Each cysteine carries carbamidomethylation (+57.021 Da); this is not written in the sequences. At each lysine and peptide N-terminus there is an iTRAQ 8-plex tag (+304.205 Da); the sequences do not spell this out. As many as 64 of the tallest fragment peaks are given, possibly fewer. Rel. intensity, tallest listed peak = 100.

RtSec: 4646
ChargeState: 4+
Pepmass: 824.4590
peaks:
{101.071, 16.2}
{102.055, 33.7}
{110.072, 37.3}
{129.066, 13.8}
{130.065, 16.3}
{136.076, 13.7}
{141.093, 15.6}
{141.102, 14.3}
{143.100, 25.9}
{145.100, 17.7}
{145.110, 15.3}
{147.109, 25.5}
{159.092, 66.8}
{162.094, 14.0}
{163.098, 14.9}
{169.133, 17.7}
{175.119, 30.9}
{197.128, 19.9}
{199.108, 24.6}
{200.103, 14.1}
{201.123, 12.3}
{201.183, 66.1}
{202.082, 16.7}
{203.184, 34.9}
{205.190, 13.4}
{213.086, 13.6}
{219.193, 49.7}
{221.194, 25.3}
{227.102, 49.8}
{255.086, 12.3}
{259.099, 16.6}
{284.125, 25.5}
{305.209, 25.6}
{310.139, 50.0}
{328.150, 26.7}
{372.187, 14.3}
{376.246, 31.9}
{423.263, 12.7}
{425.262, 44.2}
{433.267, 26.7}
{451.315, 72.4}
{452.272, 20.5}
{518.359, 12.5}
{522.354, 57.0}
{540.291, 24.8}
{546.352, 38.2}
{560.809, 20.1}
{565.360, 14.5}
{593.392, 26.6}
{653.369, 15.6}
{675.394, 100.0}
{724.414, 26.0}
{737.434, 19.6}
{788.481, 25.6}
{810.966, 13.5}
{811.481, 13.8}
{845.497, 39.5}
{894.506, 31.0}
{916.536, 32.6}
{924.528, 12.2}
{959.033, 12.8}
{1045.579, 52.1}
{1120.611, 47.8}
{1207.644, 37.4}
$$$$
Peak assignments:
m/z 451.315: y1 +K
m/z 522.354: y2 +A
m/z 593.392: y3 +A
m/z 894.506: y5 +DW
m/z 565.360: b2 +FL
m/z 737.434: b7++
m/z 810.966: b8++ +F
m/z 924.528: b10++ +IN
m/z 959.033: b11-H2O++
m/z 101.071: Q immonium
m/z 159.092: W immonium
Match: FLFVDKN(deam)FINSPVAQADWAAK [0.85]
Modifications: deamidation on N7; Theoretical neutral mass: 3293.8217 Da; Error: -4.5 ppm; Share of listed intensity explained: 19%; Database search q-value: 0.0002; From protein: Myosin-11 (MYH11, P35749); Residues: 13-33; Taxon: Homo sapiens; Precursor neutral mass: 3293.807 Da

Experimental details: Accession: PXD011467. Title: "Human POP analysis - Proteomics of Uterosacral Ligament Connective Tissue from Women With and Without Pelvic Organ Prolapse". Sample species: Homo sapiens. The digest was prepared with trypsin. For these measurements the instrument was Q Exactive.